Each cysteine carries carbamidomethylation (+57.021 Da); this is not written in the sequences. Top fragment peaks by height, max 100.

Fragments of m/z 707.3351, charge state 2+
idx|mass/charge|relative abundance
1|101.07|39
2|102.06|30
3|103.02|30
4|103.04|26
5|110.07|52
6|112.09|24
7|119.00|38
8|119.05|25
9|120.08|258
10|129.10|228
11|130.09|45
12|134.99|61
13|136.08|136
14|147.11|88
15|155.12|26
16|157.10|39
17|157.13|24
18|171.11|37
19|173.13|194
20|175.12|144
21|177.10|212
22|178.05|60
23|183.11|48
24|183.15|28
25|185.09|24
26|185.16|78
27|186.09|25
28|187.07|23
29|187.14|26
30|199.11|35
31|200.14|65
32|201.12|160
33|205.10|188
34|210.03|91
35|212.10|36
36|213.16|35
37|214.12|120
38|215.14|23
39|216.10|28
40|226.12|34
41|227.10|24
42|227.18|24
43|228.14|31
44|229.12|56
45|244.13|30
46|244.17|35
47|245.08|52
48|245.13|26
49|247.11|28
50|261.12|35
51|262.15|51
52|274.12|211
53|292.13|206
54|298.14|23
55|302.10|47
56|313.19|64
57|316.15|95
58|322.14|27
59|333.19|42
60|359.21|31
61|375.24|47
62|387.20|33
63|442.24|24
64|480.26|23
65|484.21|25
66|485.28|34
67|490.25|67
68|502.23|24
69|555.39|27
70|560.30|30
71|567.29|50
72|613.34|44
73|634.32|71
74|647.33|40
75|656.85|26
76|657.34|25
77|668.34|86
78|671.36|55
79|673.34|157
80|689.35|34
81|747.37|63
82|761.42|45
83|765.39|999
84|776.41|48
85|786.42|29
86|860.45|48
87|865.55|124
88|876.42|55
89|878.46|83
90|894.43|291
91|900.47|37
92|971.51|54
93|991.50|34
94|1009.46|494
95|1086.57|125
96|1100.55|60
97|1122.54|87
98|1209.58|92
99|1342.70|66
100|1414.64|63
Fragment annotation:
* 175.12 = y1 +R
* 262.15 = y2 +S
* 333.19 = y3 +A
* 480.26 = y4 +F
* 567.29 = y5 +S
* 668.34 = y6 +T
* 765.39 = y7 +P
* 894.43 = y8 +E
* 1009.46 = y9 +D
* 1122.54 = y10 +L
* 1209.58 = y11 +S
* 205.10 = b2 +GF
* 292.13 = b3 +S
* 245.13 = y2-17
* 876.42 = y8-18
* 274.12 = b3-18
* 387.20 = b4-18
* 502.23 = b5-18
* 177.10 = a2
* 171.11 = internal PT-28
* 173.13 = internal SL-28
* 183.11 = internal SL-18
* 199.11 = internal PT
* 201.12 = internal SL
* 227.10 = internal EP
* 229.12 = internal LD
* 245.08 = internal DE
* 316.15 = internal SLD
* 102.06 = imm(E)
* 112.09 = imm(R-17)
* 120.08 = imm(F)
Rank 1: GFSLDEPTSFASR (confident)
Molecular formula: C62H92N16O22
Monoisotopic mass: 1412.6572 Da
Error: -1.1 ppm
Share of listed intensity explained: 55%
Backbone bonds with an ion: 11 of 12
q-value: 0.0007
Taxon: Saccharomyces cerevisiae
Neutral mass: 1412.656 Da
Cleavage: one end was not made by the enzyme
Order not shown by the fragments: G1-F2

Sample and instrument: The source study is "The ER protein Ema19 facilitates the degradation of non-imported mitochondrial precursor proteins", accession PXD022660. Organisms in this study: Chlamydomonas reinhardtii and Saccharomyces cerevisiae. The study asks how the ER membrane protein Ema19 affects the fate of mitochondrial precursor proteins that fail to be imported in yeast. Experimental condition: material: cell lysate; medium: full medium with 2% glucose; extract: GFP-Trap co-immunoprecipitation, on-bead tryptic digest. Cleaved with trypsin. Analysis was carried out on Q Exactive HF. Peaks come from MaxQuant's processed lists, in which most multiply charged fragments are given as 1+.